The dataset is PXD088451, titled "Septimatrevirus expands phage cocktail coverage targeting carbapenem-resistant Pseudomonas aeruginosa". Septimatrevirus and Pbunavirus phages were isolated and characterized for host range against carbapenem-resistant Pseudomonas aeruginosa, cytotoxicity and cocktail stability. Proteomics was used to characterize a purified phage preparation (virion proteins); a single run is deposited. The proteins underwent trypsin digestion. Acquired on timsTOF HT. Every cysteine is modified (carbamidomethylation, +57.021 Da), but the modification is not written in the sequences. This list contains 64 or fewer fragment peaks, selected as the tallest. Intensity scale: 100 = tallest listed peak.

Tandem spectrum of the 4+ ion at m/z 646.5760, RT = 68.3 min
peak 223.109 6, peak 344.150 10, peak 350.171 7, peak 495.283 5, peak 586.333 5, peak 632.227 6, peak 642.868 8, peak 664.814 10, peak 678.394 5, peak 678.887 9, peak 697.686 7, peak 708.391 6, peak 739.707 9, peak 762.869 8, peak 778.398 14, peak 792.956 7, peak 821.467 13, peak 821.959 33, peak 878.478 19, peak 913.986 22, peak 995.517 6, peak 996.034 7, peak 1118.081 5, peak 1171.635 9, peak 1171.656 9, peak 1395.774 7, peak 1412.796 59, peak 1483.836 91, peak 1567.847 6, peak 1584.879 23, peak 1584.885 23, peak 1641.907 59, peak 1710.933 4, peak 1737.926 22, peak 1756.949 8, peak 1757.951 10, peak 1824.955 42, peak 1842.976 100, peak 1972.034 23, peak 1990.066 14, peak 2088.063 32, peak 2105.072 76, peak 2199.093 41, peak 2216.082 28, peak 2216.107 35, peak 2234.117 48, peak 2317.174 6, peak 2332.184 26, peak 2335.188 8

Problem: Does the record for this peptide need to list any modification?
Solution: No modification to report.

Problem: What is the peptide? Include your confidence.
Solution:
1. SYVEDFSNGTAGALCKRPWAVVR (99%)

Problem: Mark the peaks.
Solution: 1842.976 y17, 1483.836 y13, 2105.072 y19, 1641.907 y15, 1412.796 y12, 2234.117 y20, 1824.955 y17-H2O, 2216.107 y20-H2O, 2088.063 y19-NH3, 1972.034 y18-H2O, 1584.879 y14, 1737.926 y16-H2O, 878.478 y16++, 778.398 y21+++, 1990.066 y18, 821.467 y15++, 1171.656 y9, 642.868 y10++, 1395.774 y12-NH3, 792.956 y14++, 350.171 b3, 1567.847 y14-NH3, 995.517 y18++, 223.109 a2, 495.283 y13+++, 678.394 y11++, 586.333 y9++

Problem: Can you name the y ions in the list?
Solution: y9, y10, y11, y12, y13, y14, y15, y16, y17, y18, y19, y20 and y21.

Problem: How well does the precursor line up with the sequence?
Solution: Taking 646.5748 as the calculated m/z, the error equals +1.9 ppm.

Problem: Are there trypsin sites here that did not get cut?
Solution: The chain stayed uncut after K16, which makes 1.